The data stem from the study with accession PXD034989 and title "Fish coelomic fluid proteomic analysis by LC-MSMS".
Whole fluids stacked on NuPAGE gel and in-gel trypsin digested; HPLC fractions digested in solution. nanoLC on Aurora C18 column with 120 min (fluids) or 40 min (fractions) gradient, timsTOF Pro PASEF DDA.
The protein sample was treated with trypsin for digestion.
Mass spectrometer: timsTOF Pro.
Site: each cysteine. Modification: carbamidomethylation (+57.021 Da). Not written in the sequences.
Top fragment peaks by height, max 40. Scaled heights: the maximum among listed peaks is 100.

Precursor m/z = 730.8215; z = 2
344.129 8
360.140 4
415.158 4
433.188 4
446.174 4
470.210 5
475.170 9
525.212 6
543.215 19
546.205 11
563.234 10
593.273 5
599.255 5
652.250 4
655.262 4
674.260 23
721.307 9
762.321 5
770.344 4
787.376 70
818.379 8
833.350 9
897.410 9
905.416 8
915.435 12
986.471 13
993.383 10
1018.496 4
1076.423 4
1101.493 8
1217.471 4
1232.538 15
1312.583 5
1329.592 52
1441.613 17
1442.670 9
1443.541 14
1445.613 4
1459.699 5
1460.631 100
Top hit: MPMDAQPCTGQPK
Assignment confidence: 0.99
Molecular formula: C59H97N17O20S3
Calculated mass: 1459.6258 Da
Share of listed intensity explained: 64%
Bond coverage: 7 of 12
Measured neutral mass: 1459.628 Da
Order not fixed by the main ion series: P7-Q11, P12-K13
Peak assignments:
344.13: internal PMD
360.14: b3
475.17: b4
546.21: b5
674.26: b6
770.34: y7-NH3
787.38: y7
915.44: y8
986.47: y9
1101.49: y10
1217.47: b11
1232.54: y11
1329.59: y12
1460.63: p